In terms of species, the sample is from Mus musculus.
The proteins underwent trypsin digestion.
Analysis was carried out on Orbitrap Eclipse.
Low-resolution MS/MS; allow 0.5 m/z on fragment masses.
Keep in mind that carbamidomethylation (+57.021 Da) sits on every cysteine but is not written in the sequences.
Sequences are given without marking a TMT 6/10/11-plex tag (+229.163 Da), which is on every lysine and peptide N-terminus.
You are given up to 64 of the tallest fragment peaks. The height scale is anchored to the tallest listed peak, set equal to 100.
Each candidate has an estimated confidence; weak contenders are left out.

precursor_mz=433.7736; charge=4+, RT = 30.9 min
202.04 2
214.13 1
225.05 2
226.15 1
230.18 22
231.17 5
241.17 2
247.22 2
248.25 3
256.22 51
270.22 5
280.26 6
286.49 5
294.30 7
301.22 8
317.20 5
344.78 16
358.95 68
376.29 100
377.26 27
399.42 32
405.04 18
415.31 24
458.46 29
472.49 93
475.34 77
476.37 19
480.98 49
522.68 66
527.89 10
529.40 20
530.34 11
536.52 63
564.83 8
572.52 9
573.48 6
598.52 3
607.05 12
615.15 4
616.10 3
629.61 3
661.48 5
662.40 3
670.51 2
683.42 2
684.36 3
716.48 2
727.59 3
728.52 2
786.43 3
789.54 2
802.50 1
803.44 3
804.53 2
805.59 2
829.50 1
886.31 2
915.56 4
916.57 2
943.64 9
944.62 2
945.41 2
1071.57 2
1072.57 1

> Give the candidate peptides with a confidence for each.
KEINQWVK, 0.99

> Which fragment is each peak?
y1 +K (376.29) | y2 +V (475.34) | y3 +W (661.48) | y4 +Q (789.54) | b1(2+) +K (294.30) | b2 +E (716.48) | b2(2+) (358.95) | b3(2+) +I (415.31) | b4 +N (943.64) | b4(2+) (472.49) | b5 +Q (1071.57) | b5(2+) (536.52) | b6(2+) +W (629.61) | y2-17 (458.46) | y1 iso1 (377.26) | y2 iso1 (476.37) | y3 iso1 (662.40) | b4 iso1 (944.62)

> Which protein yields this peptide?
Leukocyte elastase inhibitor A (Serpinb1a, Q9D154), residues 130 to 137 (not unique: other genes encoding it, 2).

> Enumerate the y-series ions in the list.
y1, y2, y3 and y4.

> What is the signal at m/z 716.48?
m/z 716.48 corresponds to b2, i.e. the first 2 residues (KE), charge 1+.

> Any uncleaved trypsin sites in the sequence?
The sequence shows 1: after K1.